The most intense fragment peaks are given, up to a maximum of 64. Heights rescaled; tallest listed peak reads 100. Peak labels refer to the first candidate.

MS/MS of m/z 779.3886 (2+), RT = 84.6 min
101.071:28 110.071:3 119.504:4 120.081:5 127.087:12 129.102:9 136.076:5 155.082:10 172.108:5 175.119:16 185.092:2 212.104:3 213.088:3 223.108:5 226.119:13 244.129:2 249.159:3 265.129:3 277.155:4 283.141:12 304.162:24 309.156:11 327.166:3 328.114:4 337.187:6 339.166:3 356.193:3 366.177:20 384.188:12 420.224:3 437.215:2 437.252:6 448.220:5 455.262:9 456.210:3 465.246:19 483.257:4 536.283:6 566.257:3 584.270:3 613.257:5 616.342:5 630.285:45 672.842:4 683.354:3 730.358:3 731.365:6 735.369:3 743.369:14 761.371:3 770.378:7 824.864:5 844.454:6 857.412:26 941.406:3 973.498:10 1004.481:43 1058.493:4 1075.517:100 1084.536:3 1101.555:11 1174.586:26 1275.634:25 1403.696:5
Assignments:
175.119	y1+ +R
304.162	y2+ +E
630.285	y5+ +PND
743.369	y6+ +L
857.412	y7+ +N
1004.481	y8+ +F
1075.517	y9+ +A
1174.586	y10+ +V
1275.634	y11+ +T
1403.696	y12+ +Q
155.082	b2+ +GP
283.141	b3+ +Q
384.188	b4+ +T
483.257	b5+ +V
613.257	y5-NH3+
1058.493	y9-NH3+
265.129	b3-H2O+
366.177	b4-H2O+
465.246	b5-H2O+
536.283	b6-H2O+
683.354	b7-H2O+
127.087	a2+
356.193	a4+
455.262	a5+
770.378	prec-H2O++
212.104	int(PN)
226.119	int(PQ)
309.156	int(PQT-H2O)
327.166	int(PQT)
101.071	Imm-Q
120.081	Imm-F
Candidate: GPQTVAFNLPNDER
ID confidence: 99%
Next best: none
Chemical formula: C67H104N20O23
Theoretical neutral mass: 1556.7583 Da
Error: +2.8 ppm
Bonds covered: 10 of 13
Precursor neutral mass: 1556.763 Da

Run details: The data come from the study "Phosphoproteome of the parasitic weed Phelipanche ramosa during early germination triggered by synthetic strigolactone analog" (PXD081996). The study examines protein phosphorylation changes in conditioned seeds of the root parasitic weed branched broomrape during early germination induced by the synthetic strigolactone analog rac-GR24. Conditioned seeds were treated with GR24 or water for 30 min and 6 h, and peptides before and after phosphopeptide enrichment were profiled. Only one run is deposited here. Sample details: organism: Phelipanche ramosa; material: seeds. Protease for the digest: trypsin. Instrument = Orbitrap Exploris 240; fragmentation = HCD.